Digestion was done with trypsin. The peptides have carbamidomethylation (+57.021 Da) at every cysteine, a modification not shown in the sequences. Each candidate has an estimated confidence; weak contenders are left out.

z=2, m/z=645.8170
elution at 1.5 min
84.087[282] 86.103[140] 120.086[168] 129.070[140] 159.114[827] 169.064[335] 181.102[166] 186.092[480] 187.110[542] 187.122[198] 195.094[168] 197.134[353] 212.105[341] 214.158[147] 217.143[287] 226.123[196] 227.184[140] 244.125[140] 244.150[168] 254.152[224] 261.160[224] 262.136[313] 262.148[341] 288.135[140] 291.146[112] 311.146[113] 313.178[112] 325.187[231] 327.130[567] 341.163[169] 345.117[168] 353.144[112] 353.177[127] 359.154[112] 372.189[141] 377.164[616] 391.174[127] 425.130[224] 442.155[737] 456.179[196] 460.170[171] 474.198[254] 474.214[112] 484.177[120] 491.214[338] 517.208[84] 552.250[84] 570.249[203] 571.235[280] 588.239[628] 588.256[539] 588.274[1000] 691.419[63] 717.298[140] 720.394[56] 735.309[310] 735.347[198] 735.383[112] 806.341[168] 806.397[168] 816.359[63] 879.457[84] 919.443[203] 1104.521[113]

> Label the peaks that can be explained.
159.114 (a2) | 187.110 (b2) | 226.123 (b3-H2O) | 244.125 (b3) | 262.136 (y2) | 313.178 (internal QIA) | 327.130 (internal PND) | 359.154 (y3-H2O) | 372.189 (b4) | 377.164 (y3) | 442.155 (internal PNDD) | 474.198 (y4-NH3) | 491.214 (y4) | 570.249 (y5-H2O) | 571.235 (y5-NH3) | 588.256 (y5) | 717.298 (y6-H2O) | 735.347 (y6) | 806.341 (y7) | 919.443 (y8) | 1104.521 (y10)

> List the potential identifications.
{"SVGQIAFPNDDK": 0.99}